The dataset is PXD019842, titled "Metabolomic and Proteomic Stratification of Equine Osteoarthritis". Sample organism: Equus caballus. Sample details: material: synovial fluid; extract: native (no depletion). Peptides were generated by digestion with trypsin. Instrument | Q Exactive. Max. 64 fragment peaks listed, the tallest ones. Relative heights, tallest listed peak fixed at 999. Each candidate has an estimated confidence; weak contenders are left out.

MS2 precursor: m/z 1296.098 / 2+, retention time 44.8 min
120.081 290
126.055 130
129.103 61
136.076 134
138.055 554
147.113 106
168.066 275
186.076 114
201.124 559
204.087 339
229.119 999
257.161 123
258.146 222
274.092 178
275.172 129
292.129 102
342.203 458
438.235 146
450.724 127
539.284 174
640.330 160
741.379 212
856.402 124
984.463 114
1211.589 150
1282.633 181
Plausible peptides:
#1 DLLFSDDTEC[Carbamidomethyl]LANLQDTTTYQK (near certain, 99%)
Mods: carbamidomethylation on C10; Elemental formula: C110H171N27O43S; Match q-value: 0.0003; Protein's organism: Equus caballus; Residues whose order the peaks leave open: D1-L2, F4-L11, N13-L14
Matched peaks:
mz,ion
120.08,immonium F
129.10,y1-H2O
136.08,immonium Y
147.11,y1
201.12,a2
229.12,b2
257.16,y2-H2O
258.15,y2-NH3
275.17,y2
292.13,internal YQ
342.20,b3
438.24,y3
539.28,y4
640.33,y5
741.38,y6
856.40,y7
984.46,y8
1211.59,y10
1282.63,y11